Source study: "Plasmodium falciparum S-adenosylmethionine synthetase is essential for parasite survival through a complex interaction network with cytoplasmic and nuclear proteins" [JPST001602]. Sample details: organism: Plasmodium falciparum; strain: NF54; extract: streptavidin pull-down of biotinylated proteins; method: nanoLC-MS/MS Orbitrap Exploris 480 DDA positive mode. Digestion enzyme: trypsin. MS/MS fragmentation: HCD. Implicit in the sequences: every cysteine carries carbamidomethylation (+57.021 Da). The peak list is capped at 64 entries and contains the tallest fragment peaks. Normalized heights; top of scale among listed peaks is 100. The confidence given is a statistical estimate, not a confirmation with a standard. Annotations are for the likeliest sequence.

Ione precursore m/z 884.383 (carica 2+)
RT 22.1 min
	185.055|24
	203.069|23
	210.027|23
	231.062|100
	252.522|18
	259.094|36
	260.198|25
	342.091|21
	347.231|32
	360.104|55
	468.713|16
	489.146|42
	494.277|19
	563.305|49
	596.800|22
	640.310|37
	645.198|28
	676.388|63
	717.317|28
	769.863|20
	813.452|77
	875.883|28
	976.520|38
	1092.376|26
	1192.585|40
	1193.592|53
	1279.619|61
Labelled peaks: 231.062 -> b2, 813.452 -> y7, 676.388 -> y6, 1279.619 -> y11, 360.104 -> b3, 1193.592 -> y10 13C, 563.305 -> y5, 489.146 -> b4, 1192.585 -> y10, 976.520 -> y8, 640.310 -> y11++, 259.094 -> internal EE, 347.231 -> y3, 645.198 -> b6-H2O, 1092.376 -> b9, 260.198 -> y2, 203.069 -> a2, 596.800 -> y10++, 342.091 -> b3-H2O
Best match: DDEESSEYHLSESIK
Reliability: 99%
Chemical formula: C73H110N18O33
Matched intensity: 82%
Backbone bonds with an ion: 10 of 14
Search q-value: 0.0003
Termini: one end was not made by the enzyme
Order not fixed by the main ion series: S6-E7, S11-E12, I14-K15